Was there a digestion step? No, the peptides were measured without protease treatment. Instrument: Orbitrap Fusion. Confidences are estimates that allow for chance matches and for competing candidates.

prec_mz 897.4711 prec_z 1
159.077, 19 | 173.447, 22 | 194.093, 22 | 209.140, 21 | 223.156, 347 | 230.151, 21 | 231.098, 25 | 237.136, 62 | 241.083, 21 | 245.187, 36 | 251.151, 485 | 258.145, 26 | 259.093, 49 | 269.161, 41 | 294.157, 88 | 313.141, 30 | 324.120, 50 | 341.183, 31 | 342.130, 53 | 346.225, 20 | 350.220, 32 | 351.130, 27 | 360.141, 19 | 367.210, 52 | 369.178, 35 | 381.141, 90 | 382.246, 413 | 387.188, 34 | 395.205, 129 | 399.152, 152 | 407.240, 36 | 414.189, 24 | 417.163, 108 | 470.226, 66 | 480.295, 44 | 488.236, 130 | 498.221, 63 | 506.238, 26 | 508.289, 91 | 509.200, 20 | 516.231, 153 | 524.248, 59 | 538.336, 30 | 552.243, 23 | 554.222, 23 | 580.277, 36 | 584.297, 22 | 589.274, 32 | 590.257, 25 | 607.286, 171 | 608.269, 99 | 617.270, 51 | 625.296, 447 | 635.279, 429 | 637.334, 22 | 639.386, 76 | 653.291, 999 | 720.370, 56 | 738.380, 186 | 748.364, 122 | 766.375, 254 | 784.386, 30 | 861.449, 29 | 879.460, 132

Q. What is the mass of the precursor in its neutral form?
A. 896.464 Da, which is the difference m/z − 1.00728 multiplied by 1.

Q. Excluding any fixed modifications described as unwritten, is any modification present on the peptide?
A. No.

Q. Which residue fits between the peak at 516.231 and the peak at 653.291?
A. Delta = 137.060; match: histidine (H) (residue mass 137.059).

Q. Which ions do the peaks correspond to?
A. 245.187 is y2 +II | 382.246 is y3 +H | 538.336 is y5 +GV | 639.386 is y6 +T | 259.093 is b2 +EE | 360.141 is b3 +T | 417.163 is b4 +G | 516.231 is b5 +V | 653.291 is b6 +H | 766.375 is b7 +I | 399.152 is b4-H2O | 498.221 is b5-H2O | 635.279 is b6-H2O | 748.364 is b7-H2O | 231.098 is a2 | 488.236 is a5 | 625.296 is a6 | 738.380 is a7 | 879.460 is prec-H2O | 159.077 is int. TG | 209.140 is int. VH-CO | 223.156 is int. HI-CO | 237.136 is int. VH | 251.151 is int. HI | 258.145 is int. TGV | 294.157 is int. GVH | 350.220 is int. VHI | 387.188 is int. ETGV | 395.205 is int. TGVH | 407.240 is int. GVHI

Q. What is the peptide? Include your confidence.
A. EETGVHII
ID confidence: secure

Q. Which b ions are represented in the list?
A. b2, b3, b4, b5, b6 and b7.